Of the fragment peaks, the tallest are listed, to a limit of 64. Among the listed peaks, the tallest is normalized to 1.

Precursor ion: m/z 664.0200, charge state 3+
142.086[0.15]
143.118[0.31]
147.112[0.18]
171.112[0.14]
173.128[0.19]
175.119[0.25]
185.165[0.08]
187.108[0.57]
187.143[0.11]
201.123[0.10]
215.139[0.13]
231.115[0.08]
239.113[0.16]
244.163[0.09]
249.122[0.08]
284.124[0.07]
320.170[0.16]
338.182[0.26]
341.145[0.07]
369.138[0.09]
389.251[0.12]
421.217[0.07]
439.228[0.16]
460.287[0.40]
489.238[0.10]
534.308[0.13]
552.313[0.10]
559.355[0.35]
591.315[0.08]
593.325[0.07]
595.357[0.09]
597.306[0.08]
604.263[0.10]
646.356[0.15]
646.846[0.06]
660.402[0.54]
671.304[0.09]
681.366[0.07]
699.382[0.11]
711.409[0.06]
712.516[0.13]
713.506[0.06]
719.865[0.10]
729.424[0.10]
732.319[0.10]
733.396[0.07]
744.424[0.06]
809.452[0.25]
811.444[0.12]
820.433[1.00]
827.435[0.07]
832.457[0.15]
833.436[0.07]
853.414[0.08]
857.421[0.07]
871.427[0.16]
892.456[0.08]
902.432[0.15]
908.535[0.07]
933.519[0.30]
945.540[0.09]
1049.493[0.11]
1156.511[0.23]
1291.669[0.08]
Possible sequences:
1) SLHTLFGDK(+58.01)LC(+57.02)TVATLR, 0.75
2) anything else, 0.25
Annotation:
m/z 820.433: y(7)
m/z 660.402: y(6)
m/z 460.287: y(4)
m/z 559.355: y(5)
m/z 143.118: int(VA-CO)
m/z 933.519: y(8)
m/z 338.182: b(3)
m/z 175.119: y(1)
m/z 173.128: a(2)
m/z 871.427: b(8)
m/z 439.228: b(4)
m/z 320.170: b(3)-H2O
m/z 239.113: int(HT)
m/z 171.112: int(VA)
m/z 215.139: int(TL)
m/z 534.308: b(5)-H2O
m/z 389.251: y(3)
m/z 699.382: b(6)
m/z 187.143: int(TL-CO)
m/z 552.313: b(5)
m/z 201.123: b(2)
m/z 719.865: y(12)++
m/z 1291.669: y(11)
m/z 853.414: b(8)-H2O
m/z 421.217: b(4)-H2O
m/z 681.366: b(6)-H2O

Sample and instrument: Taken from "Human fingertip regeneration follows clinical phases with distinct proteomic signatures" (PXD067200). Species of origin: Homo sapiens. Sample details: material: wound fluid; clinical group: fingertip amputation wound; treatment: silicone finger cap. Proteins were subjected to digestion with trypsin. The spectra were recorded on Q Exactive HF.